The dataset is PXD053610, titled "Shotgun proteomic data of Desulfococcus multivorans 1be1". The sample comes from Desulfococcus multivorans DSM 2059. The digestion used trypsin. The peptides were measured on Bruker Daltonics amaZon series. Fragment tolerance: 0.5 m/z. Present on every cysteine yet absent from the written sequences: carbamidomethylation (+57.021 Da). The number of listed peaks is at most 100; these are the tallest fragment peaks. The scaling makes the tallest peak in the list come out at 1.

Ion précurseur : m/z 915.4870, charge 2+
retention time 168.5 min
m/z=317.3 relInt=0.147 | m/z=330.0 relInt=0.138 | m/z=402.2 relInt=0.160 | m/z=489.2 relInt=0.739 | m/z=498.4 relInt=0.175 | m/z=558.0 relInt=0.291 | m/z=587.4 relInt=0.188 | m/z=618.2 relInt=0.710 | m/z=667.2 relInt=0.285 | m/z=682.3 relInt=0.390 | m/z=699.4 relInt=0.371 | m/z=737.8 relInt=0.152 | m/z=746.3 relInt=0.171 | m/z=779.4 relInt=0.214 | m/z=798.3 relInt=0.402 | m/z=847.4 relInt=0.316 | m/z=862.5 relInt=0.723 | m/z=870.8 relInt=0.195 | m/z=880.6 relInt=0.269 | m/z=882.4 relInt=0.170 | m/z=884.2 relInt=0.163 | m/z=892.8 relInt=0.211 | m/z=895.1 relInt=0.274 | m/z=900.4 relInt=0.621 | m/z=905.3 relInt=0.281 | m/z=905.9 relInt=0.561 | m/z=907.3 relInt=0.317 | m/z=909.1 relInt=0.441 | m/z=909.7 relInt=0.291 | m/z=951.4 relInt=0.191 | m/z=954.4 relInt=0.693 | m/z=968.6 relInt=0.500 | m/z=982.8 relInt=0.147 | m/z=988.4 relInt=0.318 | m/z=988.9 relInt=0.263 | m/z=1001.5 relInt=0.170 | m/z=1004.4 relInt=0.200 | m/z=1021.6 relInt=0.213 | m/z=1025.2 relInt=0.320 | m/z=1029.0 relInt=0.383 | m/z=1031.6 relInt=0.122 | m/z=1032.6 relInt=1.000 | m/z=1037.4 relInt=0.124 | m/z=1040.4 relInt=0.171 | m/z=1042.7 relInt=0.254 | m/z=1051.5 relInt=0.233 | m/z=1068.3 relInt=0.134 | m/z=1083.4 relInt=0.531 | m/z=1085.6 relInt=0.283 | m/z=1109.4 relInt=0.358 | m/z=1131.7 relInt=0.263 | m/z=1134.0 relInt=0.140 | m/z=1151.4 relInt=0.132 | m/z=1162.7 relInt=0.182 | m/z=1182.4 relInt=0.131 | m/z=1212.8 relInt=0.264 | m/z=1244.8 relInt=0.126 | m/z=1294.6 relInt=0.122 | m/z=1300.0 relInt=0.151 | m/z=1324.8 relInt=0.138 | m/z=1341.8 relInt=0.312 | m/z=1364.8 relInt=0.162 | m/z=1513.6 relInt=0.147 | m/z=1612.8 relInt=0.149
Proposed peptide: LDGNDAIVGLMLESNLR
Match probability: 0.90
Other possibilities: none close
Cleavages seen: 7 of 16; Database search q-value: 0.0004; Precursor neutral mass: 1828.959 Da
Fragment annotation: 1032.6 -> y9, 489.2 -> y4, 862.5 -> y7, 618.2 -> y5, 968.6 -> b10, 798.3 -> b8, 682.3 -> b7-17, 699.4 -> b7, 1341.8 -> b13, 1212.8 -> b12, 1131.7 -> y10, 951.4 -> b10-17, 498.4 -> b5-17, 402.2 -> y3, 1324.8 -> b13-17, 1244.8 -> y11